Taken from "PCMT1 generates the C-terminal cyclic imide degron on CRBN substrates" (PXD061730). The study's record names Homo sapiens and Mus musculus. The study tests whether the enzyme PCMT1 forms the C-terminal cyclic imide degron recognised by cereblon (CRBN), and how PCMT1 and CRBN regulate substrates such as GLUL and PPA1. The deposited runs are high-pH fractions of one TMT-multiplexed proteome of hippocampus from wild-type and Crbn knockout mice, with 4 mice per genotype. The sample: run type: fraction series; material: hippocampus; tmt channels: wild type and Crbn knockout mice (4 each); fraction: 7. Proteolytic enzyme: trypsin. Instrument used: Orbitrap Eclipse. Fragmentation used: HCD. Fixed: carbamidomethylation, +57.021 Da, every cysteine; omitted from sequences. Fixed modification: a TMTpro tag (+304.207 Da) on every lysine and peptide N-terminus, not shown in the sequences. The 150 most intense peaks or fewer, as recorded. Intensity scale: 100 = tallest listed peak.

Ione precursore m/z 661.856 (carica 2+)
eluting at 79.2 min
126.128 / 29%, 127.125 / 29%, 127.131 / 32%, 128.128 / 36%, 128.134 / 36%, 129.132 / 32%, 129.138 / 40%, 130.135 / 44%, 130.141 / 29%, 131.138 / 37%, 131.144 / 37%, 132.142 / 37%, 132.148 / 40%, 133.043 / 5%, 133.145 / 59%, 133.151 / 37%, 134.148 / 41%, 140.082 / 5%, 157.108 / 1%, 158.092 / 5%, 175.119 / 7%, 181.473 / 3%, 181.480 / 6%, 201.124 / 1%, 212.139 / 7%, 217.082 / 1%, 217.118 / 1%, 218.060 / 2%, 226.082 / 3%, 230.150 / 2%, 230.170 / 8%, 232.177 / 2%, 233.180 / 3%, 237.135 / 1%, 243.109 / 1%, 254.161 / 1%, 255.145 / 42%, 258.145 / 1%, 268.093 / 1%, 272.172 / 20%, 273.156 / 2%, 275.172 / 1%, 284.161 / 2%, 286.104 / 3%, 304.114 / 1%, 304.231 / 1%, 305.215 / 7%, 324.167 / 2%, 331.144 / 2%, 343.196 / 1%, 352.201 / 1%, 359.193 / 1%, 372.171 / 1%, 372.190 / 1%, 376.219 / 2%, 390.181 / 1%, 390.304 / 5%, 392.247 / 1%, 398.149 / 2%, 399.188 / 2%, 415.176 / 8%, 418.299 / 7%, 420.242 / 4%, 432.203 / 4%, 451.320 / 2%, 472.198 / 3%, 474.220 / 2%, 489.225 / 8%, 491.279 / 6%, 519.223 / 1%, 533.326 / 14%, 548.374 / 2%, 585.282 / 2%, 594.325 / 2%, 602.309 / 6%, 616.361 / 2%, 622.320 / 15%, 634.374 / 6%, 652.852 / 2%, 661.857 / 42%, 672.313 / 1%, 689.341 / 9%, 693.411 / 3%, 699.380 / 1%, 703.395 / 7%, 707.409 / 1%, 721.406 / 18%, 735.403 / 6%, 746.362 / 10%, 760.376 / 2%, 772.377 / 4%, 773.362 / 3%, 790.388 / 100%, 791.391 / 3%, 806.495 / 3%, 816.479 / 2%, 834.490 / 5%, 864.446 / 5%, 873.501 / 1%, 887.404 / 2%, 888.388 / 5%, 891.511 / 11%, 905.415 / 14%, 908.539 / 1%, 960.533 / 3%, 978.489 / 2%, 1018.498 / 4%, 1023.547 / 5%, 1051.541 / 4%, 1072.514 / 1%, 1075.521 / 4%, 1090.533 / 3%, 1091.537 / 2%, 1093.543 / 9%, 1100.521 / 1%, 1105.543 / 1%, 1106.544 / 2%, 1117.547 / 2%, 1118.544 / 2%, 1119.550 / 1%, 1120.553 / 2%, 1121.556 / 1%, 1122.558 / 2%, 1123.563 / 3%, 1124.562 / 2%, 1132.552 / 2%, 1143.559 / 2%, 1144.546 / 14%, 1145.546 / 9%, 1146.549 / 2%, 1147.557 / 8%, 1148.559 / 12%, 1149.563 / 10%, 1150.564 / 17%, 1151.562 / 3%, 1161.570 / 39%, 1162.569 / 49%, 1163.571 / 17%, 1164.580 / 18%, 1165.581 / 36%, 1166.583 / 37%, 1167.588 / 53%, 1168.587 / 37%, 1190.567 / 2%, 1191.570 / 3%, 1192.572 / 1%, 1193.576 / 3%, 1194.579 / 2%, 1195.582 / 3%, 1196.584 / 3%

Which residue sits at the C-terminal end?
Arginine (R)

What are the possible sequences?
LDTSLGCPR (0.99)

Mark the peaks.
175.119 y1, 272.172 y2, 432.203 y3, 489.225 y4, 602.309 y5, 689.341 y6, 790.388 y7, 905.415 y8, 418.299 b1, 533.326 b2, 634.374 b3, 721.406 b4, 834.490 b5, 891.511 b6, 1051.541 b7, 157.108 y1-H2O, 158.092 y1-NH3, 254.161 y2-H2O, 255.145 y2-NH3, 415.176 y3-NH3, 472.198 y4-NH3, 585.282 y5-NH3, 672.313 y6-NH3, 772.377 y7-H2O, 773.362 y7-NH3, 887.404 y8-H2O, 888.388 y8-NH3, 616.361 b3-H2O, 703.395 b4-H2O, 816.479 b5-H2O, 873.501 b6-H2O, 390.304 a1, 693.411 a4, 806.495 a5, 1023.547 a7, 652.852 precursor-H2O++, 661.857 precursor++, 201.124 int(SL), 217.082 int(DT), 218.060 int(GC), 258.145 int(SLG), 286.104 int(DTS-H2O), 304.114 int(DTS), 331.144 int(LGC), 359.193 int(TSLG), 133.043 immonium C(cam), 305.215 cleaved tag, 126.128 reporter ion, 127.125 reporter ion, 127.131 reporter ion, 128.128 reporter ion, 128.134 reporter ion, 129.132 reporter ion, 129.138 reporter ion, 130.135 reporter ion, 130.141 reporter ion, 131.138 reporter ion, 131.144 reporter ion, 132.142 reporter ion, 132.148 reporter ion, 133.145 reporter ion, 133.151 reporter ion, 134.148 reporter ion, 791.391 y7 isotope